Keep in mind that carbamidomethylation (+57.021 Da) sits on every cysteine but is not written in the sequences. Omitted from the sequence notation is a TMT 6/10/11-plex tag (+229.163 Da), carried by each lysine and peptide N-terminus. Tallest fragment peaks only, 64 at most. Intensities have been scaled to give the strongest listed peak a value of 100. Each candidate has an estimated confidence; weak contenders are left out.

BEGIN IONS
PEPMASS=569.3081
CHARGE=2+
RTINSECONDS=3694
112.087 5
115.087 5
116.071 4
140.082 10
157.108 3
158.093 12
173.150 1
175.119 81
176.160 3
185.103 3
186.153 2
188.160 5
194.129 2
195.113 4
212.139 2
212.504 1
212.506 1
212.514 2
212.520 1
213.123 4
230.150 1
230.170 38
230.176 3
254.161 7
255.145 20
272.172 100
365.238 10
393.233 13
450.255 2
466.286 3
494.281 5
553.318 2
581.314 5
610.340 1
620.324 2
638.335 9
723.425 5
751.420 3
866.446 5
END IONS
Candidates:
* YTSGLDPR, probability 0.99
Elemental formula: C47[13C]4H81N12[15N]O16; Calculated monoisotopic mass: 1136.6029 Da; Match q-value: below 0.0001; Protein match: FACT complex subunit spt16 (dre4, Q8IRG6); Measured neutral mass: 1136.602 Da; Residues the ladder does not order: none
Peak assignments: y(1) at 175.119 | y(2) at 272.172 | b(1) at 393.233 | b(2) at 494.281 | b(3) at 581.314 | b(4) at 638.335 | b(5) at 751.420 | b(6) at 866.446 | y(1)-H2O at 157.108 | y(1)-NH3 at 158.093 | y(2)-H2O at 254.161 | y(2)-NH3 at 255.145 | b(4)-H2O at 620.324 | a(1) at 365.238 | a(2) at 466.286 | a(3) at 553.318 | a(4) at 610.340 | a(5) at 723.425 | imm R-NH3 at 112.087 | intact tag at 230.170

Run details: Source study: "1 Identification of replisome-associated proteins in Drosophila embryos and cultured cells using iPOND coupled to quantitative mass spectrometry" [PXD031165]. This sample is of Drosophila melanogaster origin. Sample details: material: whole embryos; time: 3-5 h after egg laying (post-MZT); extract: iPOND streptavidin pull-down of EdU-labelled nascent chromatin; multiplexed conditions: EdU pulse and thymidine chase replicates. Protein cleavage by trypsin. MS2 fragmentation method: HCD.